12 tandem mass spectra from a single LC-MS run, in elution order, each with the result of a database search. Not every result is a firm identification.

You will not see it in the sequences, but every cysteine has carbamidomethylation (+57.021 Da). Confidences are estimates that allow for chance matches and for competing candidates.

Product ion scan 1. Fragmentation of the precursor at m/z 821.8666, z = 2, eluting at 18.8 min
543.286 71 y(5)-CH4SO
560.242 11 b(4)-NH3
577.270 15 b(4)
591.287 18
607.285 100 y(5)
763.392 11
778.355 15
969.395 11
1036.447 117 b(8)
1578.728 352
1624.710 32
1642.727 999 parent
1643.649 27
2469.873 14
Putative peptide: YRQEVNMDPM(+15.99)STR
Chance of being right: 0.60

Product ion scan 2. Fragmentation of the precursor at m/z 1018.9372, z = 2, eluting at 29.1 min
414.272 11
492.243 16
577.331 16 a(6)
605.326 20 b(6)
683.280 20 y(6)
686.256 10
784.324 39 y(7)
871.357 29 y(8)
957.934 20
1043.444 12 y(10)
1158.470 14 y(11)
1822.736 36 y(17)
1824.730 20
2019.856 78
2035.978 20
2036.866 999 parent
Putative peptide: ITGGLYNCDTASTSSSCSR
Chance of being right: 0.90
Mods: only the fixed ones | Precursor error: +1.1 ppm | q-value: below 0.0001

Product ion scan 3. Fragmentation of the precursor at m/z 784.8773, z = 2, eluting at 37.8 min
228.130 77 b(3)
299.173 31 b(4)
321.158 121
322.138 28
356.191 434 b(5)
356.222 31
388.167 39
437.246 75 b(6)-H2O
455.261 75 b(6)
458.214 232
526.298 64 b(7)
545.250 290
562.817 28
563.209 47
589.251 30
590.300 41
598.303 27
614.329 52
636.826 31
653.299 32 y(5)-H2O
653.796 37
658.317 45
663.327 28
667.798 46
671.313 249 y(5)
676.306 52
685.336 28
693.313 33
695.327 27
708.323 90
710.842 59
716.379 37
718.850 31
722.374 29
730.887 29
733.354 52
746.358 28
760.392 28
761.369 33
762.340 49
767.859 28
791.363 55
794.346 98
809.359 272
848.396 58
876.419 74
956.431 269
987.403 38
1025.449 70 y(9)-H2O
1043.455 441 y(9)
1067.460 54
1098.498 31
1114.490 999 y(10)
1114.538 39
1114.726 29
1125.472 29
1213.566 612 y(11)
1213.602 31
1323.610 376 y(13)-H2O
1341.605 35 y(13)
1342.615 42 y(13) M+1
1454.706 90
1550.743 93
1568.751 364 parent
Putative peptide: AGVAGVAPGM(+15.99)AHTEER
Chance of being right: 0.90
Mods: oxidation on M10 | Precursor error: -0.8 ppm | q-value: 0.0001

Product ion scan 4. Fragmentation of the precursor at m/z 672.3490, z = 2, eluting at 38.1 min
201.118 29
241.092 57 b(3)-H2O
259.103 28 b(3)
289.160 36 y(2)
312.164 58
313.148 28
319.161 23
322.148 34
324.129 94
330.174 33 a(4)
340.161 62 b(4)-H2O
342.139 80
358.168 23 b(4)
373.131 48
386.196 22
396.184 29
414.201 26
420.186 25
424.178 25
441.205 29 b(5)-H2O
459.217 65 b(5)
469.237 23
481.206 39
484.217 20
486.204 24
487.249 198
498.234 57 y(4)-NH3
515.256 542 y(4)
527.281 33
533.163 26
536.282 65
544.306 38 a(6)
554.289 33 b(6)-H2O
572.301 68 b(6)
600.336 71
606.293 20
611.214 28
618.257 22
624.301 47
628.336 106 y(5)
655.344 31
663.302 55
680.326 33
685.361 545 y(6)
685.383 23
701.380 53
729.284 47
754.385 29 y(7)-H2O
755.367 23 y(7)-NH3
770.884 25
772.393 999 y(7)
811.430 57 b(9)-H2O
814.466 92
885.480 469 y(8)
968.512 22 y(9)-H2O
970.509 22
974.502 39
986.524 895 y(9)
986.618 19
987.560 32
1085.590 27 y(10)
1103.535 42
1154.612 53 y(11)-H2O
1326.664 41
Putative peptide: GNSVTISGLPENR
Chance of being right: 0.99
Mods: none | Precursor error: -0.5 ppm | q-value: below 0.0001

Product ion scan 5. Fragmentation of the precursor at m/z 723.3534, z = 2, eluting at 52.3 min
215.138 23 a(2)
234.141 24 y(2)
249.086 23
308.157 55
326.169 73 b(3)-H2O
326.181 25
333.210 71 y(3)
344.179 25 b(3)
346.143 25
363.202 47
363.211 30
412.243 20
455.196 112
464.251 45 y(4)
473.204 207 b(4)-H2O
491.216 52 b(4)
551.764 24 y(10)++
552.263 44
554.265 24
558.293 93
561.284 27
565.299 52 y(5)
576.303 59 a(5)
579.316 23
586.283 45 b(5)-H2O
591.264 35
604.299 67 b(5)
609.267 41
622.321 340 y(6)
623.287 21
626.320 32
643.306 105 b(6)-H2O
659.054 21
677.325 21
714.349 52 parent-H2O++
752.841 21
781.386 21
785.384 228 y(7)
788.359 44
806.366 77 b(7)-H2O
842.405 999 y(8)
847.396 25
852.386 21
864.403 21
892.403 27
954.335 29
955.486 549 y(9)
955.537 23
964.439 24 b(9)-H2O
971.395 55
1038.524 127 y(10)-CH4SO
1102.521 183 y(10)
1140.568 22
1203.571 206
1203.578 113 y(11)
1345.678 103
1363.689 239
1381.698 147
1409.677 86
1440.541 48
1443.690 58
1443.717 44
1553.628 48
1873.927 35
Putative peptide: ELTM(+15.99)LGYGTMVSK
Chance of being right: 0.99
Mods: oxidation on M4 | Precursor error: -1.3 ppm | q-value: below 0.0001

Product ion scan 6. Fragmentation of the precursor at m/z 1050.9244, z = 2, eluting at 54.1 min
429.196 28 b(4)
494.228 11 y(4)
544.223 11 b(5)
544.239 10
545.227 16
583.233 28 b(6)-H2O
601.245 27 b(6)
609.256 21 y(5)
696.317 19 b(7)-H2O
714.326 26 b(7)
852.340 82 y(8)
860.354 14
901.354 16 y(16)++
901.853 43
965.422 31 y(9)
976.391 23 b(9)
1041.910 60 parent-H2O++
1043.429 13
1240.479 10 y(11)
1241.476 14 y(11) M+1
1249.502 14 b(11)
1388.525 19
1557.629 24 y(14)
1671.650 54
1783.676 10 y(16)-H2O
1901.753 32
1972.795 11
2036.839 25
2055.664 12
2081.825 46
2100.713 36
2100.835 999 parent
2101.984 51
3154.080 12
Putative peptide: EAVEDGIM(+15.99)DCLGGEDEMSK
Chance of being right: 0.99
Mods: oxidation on M8 | Precursor error: +0.4 ppm | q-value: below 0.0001

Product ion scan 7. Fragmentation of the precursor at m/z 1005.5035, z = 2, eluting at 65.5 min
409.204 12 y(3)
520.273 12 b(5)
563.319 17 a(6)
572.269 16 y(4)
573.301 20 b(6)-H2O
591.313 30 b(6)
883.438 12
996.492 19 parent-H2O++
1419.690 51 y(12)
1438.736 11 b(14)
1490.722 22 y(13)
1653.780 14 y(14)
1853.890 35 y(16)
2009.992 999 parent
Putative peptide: GVSLYAPSHGLQEVYFDK
Chance of being right: 0.90
Mods: none | Precursor error: +1.5 ppm | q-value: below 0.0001

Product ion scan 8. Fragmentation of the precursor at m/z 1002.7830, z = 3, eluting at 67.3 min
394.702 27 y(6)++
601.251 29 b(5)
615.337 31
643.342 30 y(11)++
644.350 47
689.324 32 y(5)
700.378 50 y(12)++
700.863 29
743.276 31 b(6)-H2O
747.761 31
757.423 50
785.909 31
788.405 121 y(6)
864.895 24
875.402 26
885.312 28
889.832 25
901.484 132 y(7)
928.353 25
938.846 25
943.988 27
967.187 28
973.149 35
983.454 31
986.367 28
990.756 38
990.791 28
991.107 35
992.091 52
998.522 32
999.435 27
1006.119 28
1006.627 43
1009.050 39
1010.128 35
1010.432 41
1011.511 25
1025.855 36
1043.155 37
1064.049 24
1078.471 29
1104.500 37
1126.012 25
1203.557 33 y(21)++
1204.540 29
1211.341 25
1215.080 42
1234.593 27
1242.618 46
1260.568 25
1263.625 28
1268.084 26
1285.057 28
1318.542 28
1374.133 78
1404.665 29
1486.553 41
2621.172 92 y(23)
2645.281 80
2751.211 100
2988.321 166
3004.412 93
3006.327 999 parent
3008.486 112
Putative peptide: EQQSQCDSCGEQGLNGDLVIVYDVHR
Chance of being right: 0.90
Mods: only the fixed ones | Precursor error: +0.9 ppm | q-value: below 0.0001

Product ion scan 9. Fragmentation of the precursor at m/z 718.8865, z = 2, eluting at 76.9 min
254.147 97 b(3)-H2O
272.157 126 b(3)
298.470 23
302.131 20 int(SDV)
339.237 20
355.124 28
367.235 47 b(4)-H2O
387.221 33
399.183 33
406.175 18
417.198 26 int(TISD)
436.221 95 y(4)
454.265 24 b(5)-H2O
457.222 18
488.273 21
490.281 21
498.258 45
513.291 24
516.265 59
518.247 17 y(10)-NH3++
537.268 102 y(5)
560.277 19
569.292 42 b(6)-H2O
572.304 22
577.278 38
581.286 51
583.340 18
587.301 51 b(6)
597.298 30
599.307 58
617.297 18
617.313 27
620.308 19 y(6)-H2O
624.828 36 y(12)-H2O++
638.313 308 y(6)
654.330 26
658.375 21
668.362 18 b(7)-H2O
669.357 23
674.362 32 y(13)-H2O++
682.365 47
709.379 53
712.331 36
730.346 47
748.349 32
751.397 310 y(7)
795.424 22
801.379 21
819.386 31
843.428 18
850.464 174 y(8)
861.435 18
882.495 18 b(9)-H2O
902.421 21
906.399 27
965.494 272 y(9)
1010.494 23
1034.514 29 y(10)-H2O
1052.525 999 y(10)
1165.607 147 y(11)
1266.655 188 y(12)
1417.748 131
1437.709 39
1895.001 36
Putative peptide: AVTISDVITTMASK
Chance of being right: 0.99
Mods: none | Precursor error: -0.5 ppm | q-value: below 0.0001

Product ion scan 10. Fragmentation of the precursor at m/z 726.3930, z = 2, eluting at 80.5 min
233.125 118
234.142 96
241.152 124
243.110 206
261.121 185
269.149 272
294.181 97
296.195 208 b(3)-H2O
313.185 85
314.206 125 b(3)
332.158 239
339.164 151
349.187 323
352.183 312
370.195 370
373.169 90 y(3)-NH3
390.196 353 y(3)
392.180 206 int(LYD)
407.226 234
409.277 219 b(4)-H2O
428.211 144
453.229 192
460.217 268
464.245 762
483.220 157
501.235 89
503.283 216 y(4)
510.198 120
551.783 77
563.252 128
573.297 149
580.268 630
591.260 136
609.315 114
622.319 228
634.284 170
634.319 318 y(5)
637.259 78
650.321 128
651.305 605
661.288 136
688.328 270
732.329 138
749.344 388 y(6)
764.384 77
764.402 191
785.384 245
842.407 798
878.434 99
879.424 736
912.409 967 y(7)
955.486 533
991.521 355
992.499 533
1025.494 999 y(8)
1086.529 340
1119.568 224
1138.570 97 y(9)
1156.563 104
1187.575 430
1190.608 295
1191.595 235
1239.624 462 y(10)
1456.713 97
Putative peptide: IVTILYDMINEK
Chance of being right: 0.99
Mods: none | Precursor error: -1.9 ppm | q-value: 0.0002

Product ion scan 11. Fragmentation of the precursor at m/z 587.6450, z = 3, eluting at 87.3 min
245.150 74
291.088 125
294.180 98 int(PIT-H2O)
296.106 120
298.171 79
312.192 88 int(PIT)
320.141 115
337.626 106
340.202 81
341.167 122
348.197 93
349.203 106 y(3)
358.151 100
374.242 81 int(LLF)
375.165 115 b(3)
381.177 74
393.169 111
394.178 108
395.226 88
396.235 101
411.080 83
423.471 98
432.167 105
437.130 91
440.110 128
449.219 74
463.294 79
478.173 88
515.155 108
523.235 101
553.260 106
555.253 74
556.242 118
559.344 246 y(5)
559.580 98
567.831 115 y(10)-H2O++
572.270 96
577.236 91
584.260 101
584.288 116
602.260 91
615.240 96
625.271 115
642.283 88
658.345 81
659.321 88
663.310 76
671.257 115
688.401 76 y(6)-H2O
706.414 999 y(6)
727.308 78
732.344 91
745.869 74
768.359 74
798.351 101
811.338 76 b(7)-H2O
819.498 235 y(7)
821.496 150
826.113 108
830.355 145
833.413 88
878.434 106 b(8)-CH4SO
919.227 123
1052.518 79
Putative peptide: INM(+15.99)FSGYLLFPITTK
Chance of being right: 0.90
Mods: oxidation on M3 | Precursor error: -4.9 ppm | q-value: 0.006

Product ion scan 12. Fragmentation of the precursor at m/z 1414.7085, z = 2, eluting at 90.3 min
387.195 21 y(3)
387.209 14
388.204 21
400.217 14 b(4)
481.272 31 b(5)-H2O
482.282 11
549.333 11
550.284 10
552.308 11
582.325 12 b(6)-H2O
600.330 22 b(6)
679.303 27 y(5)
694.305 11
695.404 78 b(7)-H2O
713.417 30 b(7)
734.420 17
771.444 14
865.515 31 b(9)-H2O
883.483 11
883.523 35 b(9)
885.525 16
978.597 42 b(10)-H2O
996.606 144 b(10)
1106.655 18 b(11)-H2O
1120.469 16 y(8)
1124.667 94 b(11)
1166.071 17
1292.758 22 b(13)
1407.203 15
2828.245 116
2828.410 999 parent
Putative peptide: AVQTVTIGLLQPAPATFYDYYEPDR
Chance of being right: 0.90
Mods: none | Precursor error: -1.6 ppm | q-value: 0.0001

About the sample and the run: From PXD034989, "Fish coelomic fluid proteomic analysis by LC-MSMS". The proteins underwent trypsin digestion. The instrument in this experiment was timsTOF Pro.